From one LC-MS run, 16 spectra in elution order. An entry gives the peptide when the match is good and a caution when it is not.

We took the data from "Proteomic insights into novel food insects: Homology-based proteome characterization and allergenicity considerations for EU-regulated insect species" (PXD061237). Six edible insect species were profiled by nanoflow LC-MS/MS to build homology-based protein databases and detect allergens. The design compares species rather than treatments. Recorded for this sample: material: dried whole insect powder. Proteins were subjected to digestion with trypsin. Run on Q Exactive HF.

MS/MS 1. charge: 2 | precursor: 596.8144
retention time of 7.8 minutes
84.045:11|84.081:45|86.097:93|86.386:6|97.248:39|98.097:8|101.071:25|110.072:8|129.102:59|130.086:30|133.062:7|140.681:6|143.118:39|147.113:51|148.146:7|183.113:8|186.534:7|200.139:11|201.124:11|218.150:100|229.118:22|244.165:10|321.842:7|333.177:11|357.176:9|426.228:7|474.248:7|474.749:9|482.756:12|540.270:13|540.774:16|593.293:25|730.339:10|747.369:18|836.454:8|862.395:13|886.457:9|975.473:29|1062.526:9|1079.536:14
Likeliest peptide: IDQTK[+14.0157]PYDAK
Reliability: 85%
Other contenders: another sequence or form (prob. 15%)
Assignments: y1 = 147.113, y2 = 218.150, y3 = 333.177, y5 = 593.293, y7 = 836.454, y8++ = 482.756, y9 = 1079.536, y9++ = 540.270, b2 = 229.118, b3 = 357.176, b8 = 975.473, y1-H2O = 129.102, y1-NH3 = 130.086, y2-H2O = 200.139, y8-NH3++ = 474.248, a2 = 201.124, internal-TK[+14.0157] = 244.165, Q-NH3 immonium = 84.045, K-NH3 immonium = 84.081, L/I immonium = 86.097, Q immonium = 101.071, y8-NH3++ isotope = 474.749, y9++ isotope = 540.774

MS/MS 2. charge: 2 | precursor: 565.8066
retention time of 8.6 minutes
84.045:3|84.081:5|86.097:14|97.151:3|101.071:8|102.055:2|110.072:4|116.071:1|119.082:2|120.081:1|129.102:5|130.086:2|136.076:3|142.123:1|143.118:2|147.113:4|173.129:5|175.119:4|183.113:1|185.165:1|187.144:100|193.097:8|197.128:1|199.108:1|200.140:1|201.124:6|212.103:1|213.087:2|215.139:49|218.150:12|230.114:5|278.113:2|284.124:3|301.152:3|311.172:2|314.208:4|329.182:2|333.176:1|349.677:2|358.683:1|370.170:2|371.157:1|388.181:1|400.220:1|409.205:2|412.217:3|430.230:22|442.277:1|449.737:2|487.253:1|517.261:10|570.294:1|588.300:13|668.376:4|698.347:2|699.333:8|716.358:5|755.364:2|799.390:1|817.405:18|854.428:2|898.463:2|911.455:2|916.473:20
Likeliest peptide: TIVTQASPDAK
Reliability: 99%
Assignments: y1 = 147.113, y2 = 218.150, y3 = 333.176, y4 = 430.230, y5 = 517.261, y6 = 588.300, y7 = 716.358, y7++ = 358.683, y8 = 817.405, y8++ = 409.205, y9 = 916.473, b2 = 215.139, b3 = 314.208, y1-H2O = 129.102, y1-NH3 = 130.086, y2-H2O = 200.140, y2-NH3 = 201.124, y4-H2O = 412.217, y6-H2O = 570.294, y7-H2O = 698.347, y7-NH3 = 699.333, y7-H2O++ = 349.677, y8-H2O = 799.390, y9-H2O = 898.463, y9-H2O++ = 449.737, b2-H2O = 197.128, a2 = 187.144, internal-TQ-H2O = 212.103, internal-PD = 213.087, internal-TQ = 230.114, internal-PDA = 284.124, internal-TQA = 301.152, internal-VTQ-H2O = 311.172, internal-VTQ = 329.182, internal-ASPD = 371.157, internal-TQAS = 388.181, internal-VTQA = 400.220, Q-NH3 immonium = 84.045, K-NH3 immonium = 84.081, L/I immonium = 86.097, Q immonium = 101.071

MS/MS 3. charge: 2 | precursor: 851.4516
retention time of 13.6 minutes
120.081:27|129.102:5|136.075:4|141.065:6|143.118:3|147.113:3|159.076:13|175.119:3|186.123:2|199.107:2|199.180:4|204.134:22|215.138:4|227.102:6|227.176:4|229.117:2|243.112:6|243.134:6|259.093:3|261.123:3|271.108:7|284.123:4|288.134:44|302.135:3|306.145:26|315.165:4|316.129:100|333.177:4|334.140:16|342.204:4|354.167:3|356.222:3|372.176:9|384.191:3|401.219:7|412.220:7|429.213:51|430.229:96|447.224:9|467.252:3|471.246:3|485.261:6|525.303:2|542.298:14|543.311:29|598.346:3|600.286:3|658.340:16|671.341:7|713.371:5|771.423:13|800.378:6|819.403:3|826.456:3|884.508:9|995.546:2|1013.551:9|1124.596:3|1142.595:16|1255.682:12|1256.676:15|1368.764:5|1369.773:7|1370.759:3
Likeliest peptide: E[+57.0215]FLLEELLDLPEGK
Reliability: 35%
Other contenders: [+57.0215]-EFLLEELLDLPEGK (prob. 15%); another sequence or form (prob. 50%)
The site of the modification is ambiguous.
Assignments, assuming the first: y1 = 147.113, y2 = 204.134, y3 = 333.177, y4 = 430.229, y5 = 543.311, y6 = 658.340, y7 = 771.423, y8 = 884.508, y9 = 1013.551, y10 = 1142.595, y11 = 1255.682, y12 = 1368.764, b2 = 334.140, b3 = 447.224, y1-H2O = 129.102, y2-H2O = 186.123, y3-H2O = 315.165, y4-H2O = 412.220, y5-H2O = 525.303, y9-H2O = 995.546, b2-H2O = 316.129, b3-H2O = 429.213, b4-H2O = 542.298, b5-H2O = 671.341, b6-H2O = 800.378, a1 = 159.076, a2 = 306.145, internal-PE-CO = 199.107, internal-LL-CO = 199.180, internal-LE-CO = 215.138, internal-PE = 227.102, internal-LL = 227.176, internal-LD = 229.117, internal-LE = 243.134, internal-EE = 259.093, internal-PEG = 284.123, internal-LLD = 342.204, internal-LEE-H2O = 354.167, internal-LEE = 372.176, internal-ELLD = 471.246, internal-LLEE = 485.261, F immonium = 120.081, y11 isotope = 1256.676, y12 isotope = 1369.773

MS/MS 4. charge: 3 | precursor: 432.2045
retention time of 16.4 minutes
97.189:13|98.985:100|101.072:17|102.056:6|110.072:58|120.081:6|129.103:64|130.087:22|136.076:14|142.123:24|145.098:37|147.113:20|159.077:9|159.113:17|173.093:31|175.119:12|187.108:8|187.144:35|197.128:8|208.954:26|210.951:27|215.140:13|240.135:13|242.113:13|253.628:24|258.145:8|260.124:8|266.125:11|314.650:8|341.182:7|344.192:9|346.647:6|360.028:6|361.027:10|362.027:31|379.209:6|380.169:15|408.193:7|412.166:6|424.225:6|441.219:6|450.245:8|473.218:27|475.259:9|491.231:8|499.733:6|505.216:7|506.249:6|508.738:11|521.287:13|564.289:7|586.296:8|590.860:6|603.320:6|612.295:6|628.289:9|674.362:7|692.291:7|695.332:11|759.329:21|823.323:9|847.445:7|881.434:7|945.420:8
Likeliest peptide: ITASVMHM[+15.9949]GGM[+15.9949]K
Reliability: 70%
Other contenders: another sequence or form (prob. 30%)
Assignments: y1 = 147.113, y4 = 408.193, y6 = 692.291, y6++ = 346.647, y7 = 823.323, y7++ = 412.166, y9++ = 505.216, b2 = 215.140, b6 = 603.320, y1-H2O = 129.103, y1-NH3 = 130.087, y4-CH4SO = 344.192, y5-CH4SO = 491.231, y6-CH4SO = 628.289, y6-CH4SO++ = 314.650, y7-CH4SO = 759.329, y7-CH4SO++ = 380.169, y9-CH4SO++ = 473.218, b2-H2O = 197.128, a2 = 187.144, internal-ASV-H2O = 240.135, internal-TAS-H2O = 242.113, internal-ASV = 258.145, internal-TAS = 260.124, H immonium = 110.072

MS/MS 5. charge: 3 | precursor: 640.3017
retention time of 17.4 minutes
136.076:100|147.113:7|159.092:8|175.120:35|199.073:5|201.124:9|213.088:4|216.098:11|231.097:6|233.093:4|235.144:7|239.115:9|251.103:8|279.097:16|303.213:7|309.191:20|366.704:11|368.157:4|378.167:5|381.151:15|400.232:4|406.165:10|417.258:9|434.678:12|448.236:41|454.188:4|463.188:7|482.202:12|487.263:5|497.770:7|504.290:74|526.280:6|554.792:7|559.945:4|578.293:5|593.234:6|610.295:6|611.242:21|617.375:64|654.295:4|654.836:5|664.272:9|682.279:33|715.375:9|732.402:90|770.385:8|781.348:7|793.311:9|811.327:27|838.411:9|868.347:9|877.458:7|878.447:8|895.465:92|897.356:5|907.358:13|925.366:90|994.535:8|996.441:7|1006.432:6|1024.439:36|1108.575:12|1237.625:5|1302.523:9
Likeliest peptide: [+57.0215]-GEHTEAEGGVYDISNKR
Reliability: 70%
Other contenders: another sequence or form (prob. 30%)
Assignments: y1 = 175.120, y2 = 303.213, y3 = 417.258, y4 = 504.290, y5 = 617.375, y5++ = 309.191, y6 = 732.402, y6++ = 366.704, y7 = 895.465, y7++ = 448.236, y8 = 994.535, y8++ = 497.770, y9++ = 526.280, y10 = 1108.575, y10++ = 554.792, y11 = 1237.625, y12++ = 654.836, y15++ = 838.411, b3 = 381.151, b4 = 482.202, b5 = 611.242, b6 = 682.279, b7 = 811.327, b7++ = 406.165, b8 = 868.347, b8++ = 434.678, b9 = 925.366, b9++ = 463.188, b10 = 1024.439, b12 = 1302.523, y3-NH3 = 400.232, y4-NH3 = 487.263, y6-NH3 = 715.375, y7-H2O = 877.458, y7-NH3 = 878.447, b5-H2O = 593.234, b6-H2O = 664.272, b7-H2O = 793.311, b9-H2O = 907.358, b9-H2O++ = 454.188, b10-H2O = 1006.432, a2 = 216.098, a10 = 996.441, internal-IS = 201.124, internal-TE-H2O = 213.088, internal-TE = 231.097, internal-HT = 239.115, internal-YD-CO = 251.103, internal-YD = 279.097, internal-EHT = 368.157, internal-VYD = 378.167, Y immonium = 136.076

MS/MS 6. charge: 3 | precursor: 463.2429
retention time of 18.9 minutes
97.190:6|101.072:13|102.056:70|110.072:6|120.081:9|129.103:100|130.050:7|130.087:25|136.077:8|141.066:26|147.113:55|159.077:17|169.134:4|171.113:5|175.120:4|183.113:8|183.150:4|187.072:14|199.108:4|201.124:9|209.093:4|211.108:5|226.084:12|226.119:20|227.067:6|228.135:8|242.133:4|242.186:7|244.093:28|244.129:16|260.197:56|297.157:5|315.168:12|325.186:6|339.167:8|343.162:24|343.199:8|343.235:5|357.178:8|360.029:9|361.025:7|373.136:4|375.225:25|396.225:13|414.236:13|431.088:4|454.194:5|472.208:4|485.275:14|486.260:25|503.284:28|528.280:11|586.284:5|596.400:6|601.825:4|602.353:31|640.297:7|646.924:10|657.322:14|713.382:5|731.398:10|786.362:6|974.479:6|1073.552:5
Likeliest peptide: LGC[+57.0215]QRNGVQDIK
Reliability: 90%
Assignments: y1 = 147.113, y2 = 260.197, y3 = 375.225, y4 = 503.284, y5 = 602.353, b2 = 171.113, b7 = 786.362, y1-H2O = 129.103, y1-NH3 = 130.087, y2-H2O = 242.186, y4-H2O = 485.275, y4-NH3 = 486.260, internal-VQD = 343.162, internal-QDI = 357.178, Q immonium = 101.072

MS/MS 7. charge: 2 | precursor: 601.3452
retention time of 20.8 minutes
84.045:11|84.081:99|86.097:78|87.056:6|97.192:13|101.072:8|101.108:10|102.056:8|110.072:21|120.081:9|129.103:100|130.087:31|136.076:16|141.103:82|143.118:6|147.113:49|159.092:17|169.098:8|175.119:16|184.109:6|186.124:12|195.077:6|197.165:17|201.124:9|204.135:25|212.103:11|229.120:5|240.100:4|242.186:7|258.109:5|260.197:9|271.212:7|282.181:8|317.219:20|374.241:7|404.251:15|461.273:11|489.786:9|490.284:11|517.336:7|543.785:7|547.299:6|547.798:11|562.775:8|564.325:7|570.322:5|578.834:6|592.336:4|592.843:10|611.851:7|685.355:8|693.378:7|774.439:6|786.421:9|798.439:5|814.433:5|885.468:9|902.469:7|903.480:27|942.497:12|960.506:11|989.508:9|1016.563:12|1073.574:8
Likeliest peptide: [+57.0215]-KLEQEISGLK
Reliability: 70%
Other contenders: K[+57.0215]LEQEISGLK (prob. 5%); another sequence or form (prob. 25%)
The site of the modification is ambiguous.
Assignments, assuming the first: y1 = 147.113, y2 = 260.197, y3 = 317.219, y4 = 404.251, y5 = 517.336, y7 = 774.439, y8 = 903.480, y9 = 1016.563, b1 = 186.124, b5 = 685.355, b6 = 798.439, b7 = 885.468, b8 = 942.497, y1-H2O = 129.103, y1-NH3 = 130.087, y2-H2O = 242.186, b2-NH3 = 282.181, a2 = 271.212, prec-H2O++ = 592.336, E-H2O immonium = 84.045, K-NH3 immonium = 84.081, L/I immonium = 86.097, Q immonium = 101.072, K immonium = 101.108, E immonium = 102.056

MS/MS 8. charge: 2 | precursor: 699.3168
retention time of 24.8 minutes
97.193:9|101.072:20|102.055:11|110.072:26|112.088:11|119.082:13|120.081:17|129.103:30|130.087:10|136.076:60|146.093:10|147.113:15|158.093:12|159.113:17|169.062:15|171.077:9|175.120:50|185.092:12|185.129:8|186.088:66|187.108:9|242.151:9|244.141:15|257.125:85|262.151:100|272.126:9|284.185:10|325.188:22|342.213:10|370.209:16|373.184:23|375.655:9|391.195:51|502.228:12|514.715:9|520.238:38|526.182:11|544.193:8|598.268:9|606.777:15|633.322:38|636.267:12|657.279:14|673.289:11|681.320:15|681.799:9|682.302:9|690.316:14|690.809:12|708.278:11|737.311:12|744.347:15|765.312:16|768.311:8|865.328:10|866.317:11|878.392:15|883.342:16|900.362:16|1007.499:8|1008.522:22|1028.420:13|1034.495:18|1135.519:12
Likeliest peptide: ANALQNELEESR, carrying an aluminium ion in place of three protons (+23.958 Da) at an undetermined site
Reliability: 90%
Assignments: y1 = 175.120, y2 = 262.151, y3 = 391.195, y4 = 520.238, y5 = 633.322, y7 = 900.362, y8 = 1028.420, y8++ = 514.715, y10++ = 606.777, b2 = 186.088, b3 = 257.125, b4 = 370.209, b7 = 765.312, b8 = 878.392, y2-H2O = 244.141, y3-H2O = 373.184, y4-H2O = 502.228, y6-H2O = 768.311, y7-NH3 = 883.342, y10-NH3++ = 598.268, b2-NH3 = 169.062, a2 = 158.093, a4 = 342.213, prec-H2O++ = 690.316, prec-NH3++ = 690.809, internal-AL = 185.129, internal-LQ = 242.151, Q immonium = 101.072, E immonium = 102.055, R-NH3 immonium = 112.088

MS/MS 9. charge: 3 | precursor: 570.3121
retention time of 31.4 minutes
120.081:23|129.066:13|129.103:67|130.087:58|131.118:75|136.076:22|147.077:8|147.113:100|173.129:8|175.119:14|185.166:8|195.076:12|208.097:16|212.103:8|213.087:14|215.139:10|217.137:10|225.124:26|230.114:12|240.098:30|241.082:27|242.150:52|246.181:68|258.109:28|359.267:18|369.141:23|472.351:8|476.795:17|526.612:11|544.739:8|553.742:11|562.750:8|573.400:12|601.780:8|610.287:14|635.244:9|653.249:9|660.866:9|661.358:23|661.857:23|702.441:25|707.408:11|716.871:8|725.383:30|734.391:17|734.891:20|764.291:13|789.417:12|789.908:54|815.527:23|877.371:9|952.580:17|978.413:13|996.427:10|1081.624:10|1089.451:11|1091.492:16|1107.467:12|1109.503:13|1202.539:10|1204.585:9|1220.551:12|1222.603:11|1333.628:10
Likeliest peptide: ITEQEEH[+57.0215]IEALLVK
Reliability: 20%
Other contenders: [+57.0215]-ITEQEEHIEALLVK (prob. 5%); another sequence or form (prob. 75%)
The site of the modification is ambiguous.
Assignments, assuming the first: y1 = 147.113, y2 = 246.181, y3 = 359.267, y4 = 472.351, b2 = 215.139, y1-H2O = 129.103, y1-NH3 = 130.087, y13-H2O++ = 789.417, y13-NH3++ = 789.908, b10-NH3 = 1220.551, b10-H2O++ = 610.287, b11-NH3 = 1333.628

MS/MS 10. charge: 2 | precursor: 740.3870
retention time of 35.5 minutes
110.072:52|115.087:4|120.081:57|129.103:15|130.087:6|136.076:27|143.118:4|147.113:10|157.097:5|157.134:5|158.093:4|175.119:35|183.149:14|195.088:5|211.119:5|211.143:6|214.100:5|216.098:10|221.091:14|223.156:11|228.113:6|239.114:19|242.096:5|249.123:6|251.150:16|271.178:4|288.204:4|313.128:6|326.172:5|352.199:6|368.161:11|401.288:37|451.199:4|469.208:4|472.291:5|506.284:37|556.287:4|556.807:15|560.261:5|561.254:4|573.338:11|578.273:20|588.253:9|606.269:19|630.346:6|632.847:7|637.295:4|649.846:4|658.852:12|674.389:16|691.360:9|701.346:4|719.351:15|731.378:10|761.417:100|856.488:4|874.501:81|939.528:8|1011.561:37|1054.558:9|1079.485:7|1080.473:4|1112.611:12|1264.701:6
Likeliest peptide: not identified

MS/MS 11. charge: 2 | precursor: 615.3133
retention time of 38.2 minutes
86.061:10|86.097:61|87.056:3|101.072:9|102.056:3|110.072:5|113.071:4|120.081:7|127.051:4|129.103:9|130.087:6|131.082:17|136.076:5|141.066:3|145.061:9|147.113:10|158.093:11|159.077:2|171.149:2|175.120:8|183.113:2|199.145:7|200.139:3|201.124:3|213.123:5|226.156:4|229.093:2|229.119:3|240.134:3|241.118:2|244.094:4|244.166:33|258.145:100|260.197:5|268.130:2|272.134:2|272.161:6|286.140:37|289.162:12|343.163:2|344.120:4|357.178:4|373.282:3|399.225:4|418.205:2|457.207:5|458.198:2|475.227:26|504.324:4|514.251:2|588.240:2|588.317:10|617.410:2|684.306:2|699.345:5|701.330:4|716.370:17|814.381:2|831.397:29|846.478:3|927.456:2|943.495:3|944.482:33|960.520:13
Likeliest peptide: [+57.0215]-DLLDQIGEGGR
Reliability: 65%
Other contenders: another sequence or form (prob. 35%)
Assignments: y1 = 175.120, y3 = 289.162, y4 = 418.205, y5 = 475.227, y6 = 588.317, y7 = 716.370, y8 = 831.397, y9 = 944.482, b2 = 286.140, b3 = 399.225, b4 = 514.251, y1-NH3 = 158.093, y3-NH3 = 272.134, y5-NH3 = 458.198, y7-NH3 = 699.345, y9-NH3 = 927.456, b2-H2O = 268.130, a1 = 145.061, a2 = 258.145, internal-LD-CO = 201.124, internal-LD = 229.119, internal-DQ = 244.094, internal-LDQ = 357.178, L/I immonium = 86.097, Q immonium = 101.072, E immonium = 102.056

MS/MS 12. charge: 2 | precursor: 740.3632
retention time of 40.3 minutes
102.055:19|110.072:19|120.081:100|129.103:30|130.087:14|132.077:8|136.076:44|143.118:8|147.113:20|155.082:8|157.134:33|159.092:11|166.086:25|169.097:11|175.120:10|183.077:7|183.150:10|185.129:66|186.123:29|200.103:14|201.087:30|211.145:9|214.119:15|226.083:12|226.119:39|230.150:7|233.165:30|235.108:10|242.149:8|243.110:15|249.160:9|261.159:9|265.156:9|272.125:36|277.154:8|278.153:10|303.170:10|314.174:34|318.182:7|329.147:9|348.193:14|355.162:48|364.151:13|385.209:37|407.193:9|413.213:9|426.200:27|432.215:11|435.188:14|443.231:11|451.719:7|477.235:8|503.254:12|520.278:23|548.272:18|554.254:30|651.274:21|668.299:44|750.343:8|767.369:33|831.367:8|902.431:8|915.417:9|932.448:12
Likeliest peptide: LAEAYPQEAQNVF
Reliability: 99%
Assignments: y1 = 166.086, y2 = 265.156, y8 = 932.448, b2 = 185.129, b3 = 314.174, b4 = 385.209, b5 = 548.272, b8 = 902.431, y8-NH3 = 915.417, a2 = 157.134, a5 = 520.278, internal-AEA = 272.125, internal-QEA = 329.147, internal-PQE = 355.162, internal-EAY = 364.151, internal-AQNV = 413.213, internal-PQEA = 426.200, internal-AEAY = 435.188, internal-PQEAQN = 668.299, E immonium = 102.055, F immonium = 120.081, Y immonium = 136.076

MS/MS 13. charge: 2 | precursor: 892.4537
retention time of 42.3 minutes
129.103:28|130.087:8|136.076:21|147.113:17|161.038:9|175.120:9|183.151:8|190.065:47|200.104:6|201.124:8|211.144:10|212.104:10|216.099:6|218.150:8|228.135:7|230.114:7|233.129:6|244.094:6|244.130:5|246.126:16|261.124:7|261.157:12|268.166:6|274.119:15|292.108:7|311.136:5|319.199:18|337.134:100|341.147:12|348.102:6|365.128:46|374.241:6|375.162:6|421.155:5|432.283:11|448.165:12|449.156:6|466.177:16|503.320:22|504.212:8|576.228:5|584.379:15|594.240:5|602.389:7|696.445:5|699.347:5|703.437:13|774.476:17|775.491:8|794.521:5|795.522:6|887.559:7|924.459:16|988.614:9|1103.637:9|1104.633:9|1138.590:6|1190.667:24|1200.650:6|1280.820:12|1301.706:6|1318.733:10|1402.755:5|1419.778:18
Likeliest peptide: [+57.0215]-C[+57.0215]FTQSDTIATVALTAK
Reliability: 65%
Other contenders: another sequence or form (prob. 35%)
Assignments: y1 = 147.113, y2 = 218.150, y3 = 319.199, y4 = 432.283, y5 = 503.320, y6 = 602.389, y7 = 703.437, y8 = 774.476, y9 = 887.559, y10 = 988.614, y11 = 1103.637, y12 = 1190.667, y13 = 1318.733, y14 = 1419.778, b2 = 365.128, b3 = 466.177, b4 = 594.240, y1-H2O = 129.103, y1-NH3 = 130.087, y2-NH3 = 201.124, y6-H2O = 584.379, y13-NH3 = 1301.706, y14-NH3 = 1402.755, b3-H2O = 448.165, b4-H2O = 576.228, a1 = 190.065, a2 = 337.134, internal-TQ-H2O = 212.104, internal-QS = 216.099, internal-TQ = 230.114, y11 isotope = 1104.633

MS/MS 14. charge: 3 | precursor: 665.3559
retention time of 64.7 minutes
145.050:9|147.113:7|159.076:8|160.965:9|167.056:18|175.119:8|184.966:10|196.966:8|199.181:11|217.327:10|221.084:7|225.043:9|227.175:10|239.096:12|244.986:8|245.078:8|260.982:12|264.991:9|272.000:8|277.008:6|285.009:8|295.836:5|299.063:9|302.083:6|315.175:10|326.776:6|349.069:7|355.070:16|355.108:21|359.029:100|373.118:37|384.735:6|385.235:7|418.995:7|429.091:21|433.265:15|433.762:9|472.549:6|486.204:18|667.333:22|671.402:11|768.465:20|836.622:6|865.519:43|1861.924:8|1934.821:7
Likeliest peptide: C[+39.9949]ASALLLMATNPPPSVLQK
Reliability: 40%
Other contenders: another sequence or form (prob. 60%)
Assignments: y1 = 147.113, y6 = 671.402, y7 = 768.465, y7++ = 384.735, y8 = 865.519, y8++ = 433.265, b3 = 302.083, b4 = 373.118, b5 = 486.204, b4-H2O = 355.108

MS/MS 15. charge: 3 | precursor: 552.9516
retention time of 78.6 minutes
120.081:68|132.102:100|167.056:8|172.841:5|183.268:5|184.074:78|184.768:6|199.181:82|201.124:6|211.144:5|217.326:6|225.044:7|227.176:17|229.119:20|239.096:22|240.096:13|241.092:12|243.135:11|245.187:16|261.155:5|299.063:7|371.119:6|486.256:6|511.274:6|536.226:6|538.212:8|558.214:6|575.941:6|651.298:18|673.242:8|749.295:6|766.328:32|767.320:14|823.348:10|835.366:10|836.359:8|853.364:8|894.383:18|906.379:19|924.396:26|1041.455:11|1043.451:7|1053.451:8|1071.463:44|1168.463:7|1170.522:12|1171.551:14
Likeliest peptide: IIGDDLDSAFVELIL plus an aluminium ion in place of three protons (+23.958 Da), site not determined
Reliability: 90%
Assignments: y1 = 132.102, y2 = 245.187, b2 = 227.176, b5 = 538.212, b6 = 651.298, b7 = 766.328, b8 = 853.364, b9 = 924.396, b10 = 1071.463, b11 = 1170.522, b9-H2O = 906.379, b10-H2O = 1053.451, a2 = 199.181, internal-DL-CO = 201.124, internal-DL = 229.119, internal-EL = 243.135, F immonium = 120.081

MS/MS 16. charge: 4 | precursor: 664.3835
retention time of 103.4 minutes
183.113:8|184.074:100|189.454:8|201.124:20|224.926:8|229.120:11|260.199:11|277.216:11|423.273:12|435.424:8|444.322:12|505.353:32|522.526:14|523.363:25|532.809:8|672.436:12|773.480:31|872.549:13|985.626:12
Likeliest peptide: EVIGDAAEVVSTLVN[+0.9840]GILVTIDALLK selected as M+1
Reliability: 75%
Other contenders: EVIGDAAEVVSTLVNGILVTIDALLK selected as M+2 (prob. 15%)
The 1 Da shift has two readings: isotope or deamidation.
Assignments, assuming the first: y2 = 260.199, y4 = 444.322, y6 = 672.436, y7 = 773.480, y8 = 872.549, y9 = 985.626, b2 = 229.120, a2 = 201.124